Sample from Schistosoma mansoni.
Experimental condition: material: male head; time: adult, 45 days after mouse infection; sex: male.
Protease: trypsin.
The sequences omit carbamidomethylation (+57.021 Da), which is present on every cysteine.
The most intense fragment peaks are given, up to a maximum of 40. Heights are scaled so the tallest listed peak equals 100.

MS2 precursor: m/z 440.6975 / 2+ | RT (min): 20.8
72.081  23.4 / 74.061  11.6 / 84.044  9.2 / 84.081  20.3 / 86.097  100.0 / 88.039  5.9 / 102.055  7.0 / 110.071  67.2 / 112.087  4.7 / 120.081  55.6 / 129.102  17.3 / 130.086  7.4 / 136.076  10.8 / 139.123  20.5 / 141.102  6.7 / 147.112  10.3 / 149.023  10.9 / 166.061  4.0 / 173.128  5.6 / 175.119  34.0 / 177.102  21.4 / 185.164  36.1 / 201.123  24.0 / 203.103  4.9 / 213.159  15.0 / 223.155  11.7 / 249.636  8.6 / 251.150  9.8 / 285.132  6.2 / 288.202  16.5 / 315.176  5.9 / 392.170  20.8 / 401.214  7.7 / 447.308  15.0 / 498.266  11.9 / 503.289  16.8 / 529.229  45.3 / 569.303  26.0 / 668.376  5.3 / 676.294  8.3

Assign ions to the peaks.
175.119: y1
392.170: y3
529.229: y4
676.294: y5
177.102: a2
110.071: immonium H
112.087: immonium R-NH3
120.081: immonium F

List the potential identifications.
GFFHGCR
Conf.: very strong

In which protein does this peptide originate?
Citrate transport protein (A0A5K4EQY2), residues 165 to 171; the same sequence is also encoded elsewhere (other genes: 1).